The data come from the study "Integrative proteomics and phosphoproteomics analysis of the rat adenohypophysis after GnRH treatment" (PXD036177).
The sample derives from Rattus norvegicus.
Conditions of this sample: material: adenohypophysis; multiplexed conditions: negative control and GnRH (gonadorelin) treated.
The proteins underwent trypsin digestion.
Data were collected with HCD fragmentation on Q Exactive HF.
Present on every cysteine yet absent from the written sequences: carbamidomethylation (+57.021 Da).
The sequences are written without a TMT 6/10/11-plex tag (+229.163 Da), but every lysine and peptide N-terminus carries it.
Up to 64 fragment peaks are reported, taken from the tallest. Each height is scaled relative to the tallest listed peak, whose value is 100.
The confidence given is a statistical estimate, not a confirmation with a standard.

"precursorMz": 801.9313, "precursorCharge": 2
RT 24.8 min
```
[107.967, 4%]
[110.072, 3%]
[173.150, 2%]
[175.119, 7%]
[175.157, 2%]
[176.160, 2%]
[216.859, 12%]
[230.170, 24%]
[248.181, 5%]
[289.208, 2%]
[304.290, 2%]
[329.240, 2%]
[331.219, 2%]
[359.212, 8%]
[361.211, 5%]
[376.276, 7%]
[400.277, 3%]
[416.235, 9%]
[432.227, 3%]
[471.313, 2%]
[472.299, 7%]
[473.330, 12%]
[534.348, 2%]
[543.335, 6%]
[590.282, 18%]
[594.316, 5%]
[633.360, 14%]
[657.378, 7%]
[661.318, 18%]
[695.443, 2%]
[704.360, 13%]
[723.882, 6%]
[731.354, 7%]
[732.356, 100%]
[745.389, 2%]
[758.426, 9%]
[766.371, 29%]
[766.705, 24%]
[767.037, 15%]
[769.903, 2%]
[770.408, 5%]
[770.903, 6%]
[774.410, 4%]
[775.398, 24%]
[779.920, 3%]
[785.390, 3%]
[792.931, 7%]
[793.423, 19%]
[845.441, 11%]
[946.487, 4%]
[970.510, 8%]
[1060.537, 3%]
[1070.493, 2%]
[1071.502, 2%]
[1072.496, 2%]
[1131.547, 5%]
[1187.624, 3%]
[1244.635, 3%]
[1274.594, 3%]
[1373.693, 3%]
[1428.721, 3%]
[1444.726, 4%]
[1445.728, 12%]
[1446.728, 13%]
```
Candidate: ELANTPDCPK - 0.99
Modified residues: only the fixed ones; Calculated monoisotopic mass: 1601.8489 Da; Explained intensity: 28%; Protein's organism: Rattus norvegicus; Neutral mass: 1601.848 Da
Peak labels:
```
[107.967, 4%] unassigned
[110.072, 3%] unassigned
[173.150, 2%] unassigned
[175.119, 7%] unassigned
[175.157, 2%] unassigned
[176.160, 2%] unassigned
[216.859, 12%] unassigned
[230.170, 24%] tag ion
[248.181, 5%] unassigned
[289.208, 2%] unassigned
[304.290, 2%] unassigned
[329.240, 2%] unassigned
[331.219, 2%] a1
[359.212, 8%] b1
[361.211, 5%] unassigned
[376.276, 7%] y1
[400.277, 3%] unassigned
[416.235, 9%] unassigned
[432.227, 3%] unassigned
[471.313, 2%] unassigned
[472.299, 7%] b2
[473.330, 12%] y2
[534.348, 2%] unassigned
[543.335, 6%] b3
[590.282, 18%] unassigned
[594.316, 5%] unassigned
[633.360, 14%] y3
[657.378, 7%] b4
[661.318, 18%] unassigned
[695.443, 2%] unassigned
[704.360, 13%] unassigned
[723.882, 6%] unassigned
[731.354, 7%] y4-NH3
[732.356, 100%] unassigned
[745.389, 2%] unassigned
[758.426, 9%] b5
[766.371, 29%] unassigned
[766.705, 24%] unassigned
[767.037, 15%] unassigned
[769.903, 2%] unassigned
[770.408, 5%] unassigned
[770.903, 6%] unassigned
[774.410, 4%] unassigned
[775.398, 24%] unassigned
[779.920, 3%] unassigned
[785.390, 3%] unassigned
[792.931, 7%] p-H2O^2
[793.423, 19%] p-NH3^2
[845.441, 11%] y5
[946.487, 4%] y6
[970.510, 8%] b7
[1060.537, 3%] y7
[1070.493, 2%] unassigned
[1071.502, 2%] unassigned
[1072.496, 2%] unassigned
[1131.547, 5%] unassigned
[1187.624, 3%] unassigned
[1244.635, 3%] unassigned
[1274.594, 3%] unassigned
[1373.693, 3%] unassigned
[1428.721, 3%] unassigned
[1444.726, 4%] unassigned
[1445.728, 12%] unassigned
[1446.728, 13%] unassigned
```